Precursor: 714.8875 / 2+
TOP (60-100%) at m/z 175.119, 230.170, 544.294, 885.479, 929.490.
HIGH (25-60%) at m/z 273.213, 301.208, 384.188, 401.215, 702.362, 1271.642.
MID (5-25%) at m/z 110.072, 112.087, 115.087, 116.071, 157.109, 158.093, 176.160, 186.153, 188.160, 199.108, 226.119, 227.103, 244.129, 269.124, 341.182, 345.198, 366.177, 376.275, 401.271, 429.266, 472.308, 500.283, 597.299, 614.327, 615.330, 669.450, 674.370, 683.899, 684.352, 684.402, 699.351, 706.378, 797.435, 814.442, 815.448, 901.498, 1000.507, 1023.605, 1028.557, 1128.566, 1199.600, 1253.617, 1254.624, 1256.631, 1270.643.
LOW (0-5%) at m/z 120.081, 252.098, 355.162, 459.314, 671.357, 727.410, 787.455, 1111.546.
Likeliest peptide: (tmt)-AQDASLNVPER
Estimated probability: 0.99
Also possible: nothing close
Modified residues: a TMT 6/10/11-plex tag on the N-terminus | Intensity explained: 75% | Backbone bonds with an ion: 9 of 10 | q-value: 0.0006 | Species: Mus musculus | Neutral mass: 1427.760 Da
Peaks accounted for: 175.119 is y1, 401.215 is y3, 500.283 is y4, 614.327 is y5, 727.410 is y6, 814.442 is y7, 885.479 is y8, 1000.507 is y9, 1128.566 is y10, 301.208 is b1, 429.266 is b2, 544.294 is b3, 615.330 is b4, 702.362 is b5, 815.448 is b6, 929.490 is b7, 1028.557 is b8, 157.109 is y1-H2O, 158.093 is y1-NH3, 384.188 is y3-NH3, 597.299 is y5-NH3, 1111.546 is y10-NH3, 684.352 is b5-H2O, 797.435 is b6-H2O, 273.213 is a1, 401.271 is a2, 674.370 is a5, 787.455 is a6, 901.498 is a7, 706.378 is precursor-NH3 2+, 199.108 is internal-PE-CO, 227.103 is internal-PE, 112.087 is immonium R-NH3, 230.170 is whole tag

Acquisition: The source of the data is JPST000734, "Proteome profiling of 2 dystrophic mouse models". The sample derives from Mus musculus. The sample: strain: C57BL/6 background; material: tibialis anterior muscle; health: mixed: healthy and Duchenne muscular dystrophy models; time: 80 weeks of age; multiplexed genotypes: wild type, mdx, mdx52 (3 mice each); fraction: IEF fraction 34. Protease: trypsin. Mass spectrometer: Q Exactive. Fragmentation method: HCD.